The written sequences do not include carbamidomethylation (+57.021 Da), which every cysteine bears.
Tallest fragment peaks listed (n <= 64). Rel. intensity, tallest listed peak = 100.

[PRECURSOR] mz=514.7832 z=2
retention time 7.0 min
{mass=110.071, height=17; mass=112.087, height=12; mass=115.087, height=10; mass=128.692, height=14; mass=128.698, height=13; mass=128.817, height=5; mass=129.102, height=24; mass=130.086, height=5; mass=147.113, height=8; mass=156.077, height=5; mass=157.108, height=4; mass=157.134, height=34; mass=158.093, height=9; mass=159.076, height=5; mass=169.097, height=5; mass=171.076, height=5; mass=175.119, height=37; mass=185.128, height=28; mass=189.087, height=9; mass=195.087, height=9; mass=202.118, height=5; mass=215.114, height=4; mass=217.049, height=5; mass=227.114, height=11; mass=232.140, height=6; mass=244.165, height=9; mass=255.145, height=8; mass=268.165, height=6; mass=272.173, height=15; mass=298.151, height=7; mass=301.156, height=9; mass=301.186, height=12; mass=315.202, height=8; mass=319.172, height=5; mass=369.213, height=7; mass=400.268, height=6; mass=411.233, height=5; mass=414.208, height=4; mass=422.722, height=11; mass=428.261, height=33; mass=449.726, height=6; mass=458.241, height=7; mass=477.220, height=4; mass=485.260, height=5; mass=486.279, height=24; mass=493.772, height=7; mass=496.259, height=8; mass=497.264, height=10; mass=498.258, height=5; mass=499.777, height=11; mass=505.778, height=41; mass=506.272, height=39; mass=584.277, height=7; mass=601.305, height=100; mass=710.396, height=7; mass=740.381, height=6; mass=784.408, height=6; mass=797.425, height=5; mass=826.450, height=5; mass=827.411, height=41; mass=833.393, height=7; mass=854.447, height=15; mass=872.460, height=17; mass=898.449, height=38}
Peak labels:
m/z 175.12: y1 +R
m/z 232.14: y2 +G
m/z 319.17: y3 +S
m/z 601.31: y6 +PGQ
m/z 301.16: y6++
m/z 422.72: y8++ +SR
m/z 458.24: y9++ +A
m/z 185.13: b2 +IA
m/z 428.26: b4 +SR
m/z 710.40: b7 +PGQ
m/z 797.43: b8 +S
m/z 854.45: b9 +G
m/z 157.11: y1-H2O
m/z 158.09: y1-NH3
m/z 215.11: y2-NH3
m/z 584.28: y6-NH3
m/z 740.38: y7-NH3
m/z 827.41: y8-NH3
m/z 414.21: y8-NH3++
m/z 898.45: y9-NH3
m/z 449.73: y9-NH3++
m/z 411.23: b4-NH3
m/z 157.13: a2
m/z 244.17: a3
m/z 400.27: a4
m/z 826.45: a9
m/z 505.78: prec-H2O++
m/z 506.27: prec-NH3++
m/z 159.08: internal AS
m/z 112.09: imm R-NH3
Likeliest peptide: IASRPGQSGR [confident, 99%]
PTMs: none
Chemical formula: C41H73N17O14
Precursor error: -0.4 ppm
Intensity explained: 63%
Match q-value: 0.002
Protein match: 40S ribosomal protein S8 (A0A0F7SIM7)
Protein positions: 171-180
Species: Phaffia rhodozyma
Neutral mass: 1027.552 Da
Residues the ladder does not order: S3-R4, P5-Q7

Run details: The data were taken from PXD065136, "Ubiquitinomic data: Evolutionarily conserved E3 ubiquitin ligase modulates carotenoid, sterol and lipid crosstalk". The sample was taken from Phaffia rhodozyma. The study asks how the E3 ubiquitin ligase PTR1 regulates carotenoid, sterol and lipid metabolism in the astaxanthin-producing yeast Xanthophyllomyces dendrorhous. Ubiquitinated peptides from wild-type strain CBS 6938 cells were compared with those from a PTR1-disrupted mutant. enzyme=trypsin. Measured on Q Exactive HF-X (HCD).